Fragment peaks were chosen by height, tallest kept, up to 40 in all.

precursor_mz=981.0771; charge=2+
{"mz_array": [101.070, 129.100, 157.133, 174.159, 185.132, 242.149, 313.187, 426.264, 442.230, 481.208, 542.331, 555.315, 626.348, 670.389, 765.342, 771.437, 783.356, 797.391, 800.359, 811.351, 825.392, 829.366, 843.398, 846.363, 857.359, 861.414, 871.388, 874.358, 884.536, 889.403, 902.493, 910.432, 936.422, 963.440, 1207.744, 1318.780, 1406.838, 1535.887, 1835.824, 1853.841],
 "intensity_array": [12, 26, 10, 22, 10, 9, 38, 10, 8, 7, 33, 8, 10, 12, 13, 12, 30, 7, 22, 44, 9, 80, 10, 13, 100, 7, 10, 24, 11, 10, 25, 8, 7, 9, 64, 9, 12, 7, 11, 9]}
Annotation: 542.331 [y5], 670.389 [y7 +GA], 771.437 [y8 +T], 1207.744 [y12], 1406.838 [y14 +AQ], 1535.887 [y15 +E], 313.187 [b3 +AIQ], 555.315 [b5 +IE], 626.348 [b6 +A], 1318.780 [y13-NH3], 157.133 [a2], 442.230 [internal-QIEA], 101.070 [imm Q]
Call: AIQIEAQPIILTGAPAINK, very strong
Monoisotopic mass: 1960.1357 Da
Error: +2.0 ppm
Matched intensity: 30%
Cleavages seen: 8 of 18
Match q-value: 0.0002
Precursor neutral mass: 1960.140 Da

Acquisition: Digest: trypsin.